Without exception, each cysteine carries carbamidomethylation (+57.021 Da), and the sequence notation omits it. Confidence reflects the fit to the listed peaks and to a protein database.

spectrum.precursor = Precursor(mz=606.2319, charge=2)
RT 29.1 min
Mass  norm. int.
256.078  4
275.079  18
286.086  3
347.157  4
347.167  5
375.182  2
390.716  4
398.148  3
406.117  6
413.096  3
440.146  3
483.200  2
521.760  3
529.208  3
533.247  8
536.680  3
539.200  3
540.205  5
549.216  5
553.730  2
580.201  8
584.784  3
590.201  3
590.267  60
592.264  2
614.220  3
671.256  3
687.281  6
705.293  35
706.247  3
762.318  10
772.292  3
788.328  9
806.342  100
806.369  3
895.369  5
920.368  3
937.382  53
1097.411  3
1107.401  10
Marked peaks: {"b2": 275.079, "y3": 347.167, "b3": 406.117, "y4": 533.247, "y9-H2O²⁺": 540.205, "y9²⁺": 549.216, "y5": 590.267, "y6-H2O": 687.281, "y6": 705.293, "y7-H2O": 788.328, "y7": 806.342, "y8": 937.382, "y9": 1097.411}
Suggested sequence: NCMTDGWDGR
Assignment confidence: 99%
Calculated mass: 1210.4495 Da
Precursor error: -0.2 ppm
Backbone bonds with an ion: 7 of 9
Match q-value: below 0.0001
Precursor neutral mass: 1210.449 Da
Stretches of unproven order: D8-R10

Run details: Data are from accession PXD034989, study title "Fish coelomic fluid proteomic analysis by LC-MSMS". The digest was prepared with trypsin. The data come from timsTOF Pro.